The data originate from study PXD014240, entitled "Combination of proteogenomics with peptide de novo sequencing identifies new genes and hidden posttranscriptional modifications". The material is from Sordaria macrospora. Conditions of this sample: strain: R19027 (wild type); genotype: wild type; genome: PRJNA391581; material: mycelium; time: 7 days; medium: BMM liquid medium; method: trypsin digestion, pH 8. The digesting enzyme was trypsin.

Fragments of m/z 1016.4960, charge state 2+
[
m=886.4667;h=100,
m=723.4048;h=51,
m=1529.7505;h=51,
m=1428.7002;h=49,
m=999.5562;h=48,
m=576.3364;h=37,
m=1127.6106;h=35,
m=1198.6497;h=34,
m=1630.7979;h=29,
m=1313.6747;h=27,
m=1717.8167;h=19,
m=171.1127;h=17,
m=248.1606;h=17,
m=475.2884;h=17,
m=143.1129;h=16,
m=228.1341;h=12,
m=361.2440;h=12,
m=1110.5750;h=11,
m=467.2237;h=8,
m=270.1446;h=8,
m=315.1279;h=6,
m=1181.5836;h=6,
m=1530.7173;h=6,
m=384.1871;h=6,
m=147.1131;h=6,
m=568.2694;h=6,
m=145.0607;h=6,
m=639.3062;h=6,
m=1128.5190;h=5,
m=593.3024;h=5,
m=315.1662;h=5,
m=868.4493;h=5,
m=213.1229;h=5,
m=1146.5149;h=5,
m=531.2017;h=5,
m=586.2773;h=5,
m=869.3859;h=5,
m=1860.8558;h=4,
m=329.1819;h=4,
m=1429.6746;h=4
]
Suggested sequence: GLGSSTTDDAQIYFTNLTK - 99%
Modified residues: none; Theoretical neutral mass: 2030.9797 Da; Intensity explained: 87%; Protein's organism: Sordaria macrospora; Neutral mass: 2030.977 Da
Peak assignments: 145.0607 is int(GS), 147.1131 is y1, 171.1127 is b2, 228.1341 is b3, 248.1606 is y2, 315.1279 is int(DAQ), 315.1662 is b4, 329.1819 is int(TNL), 361.2440 is y3, 384.1871 is b5-H2O, 475.2884 is y4, 576.3364 is y5, 723.4048 is y6, 868.4493 is y7-H2O, 886.4667 is y7, 999.5562 is y8, 1110.5750 is y9-NH3, 1127.6106 is y9, 1128.5190 is b12-H2O, 1198.6497 is y10, 1313.6747 is y11, 1428.7002 is y12, 1529.7505 is y13, 1630.7979 is y14, 1717.8167 is y15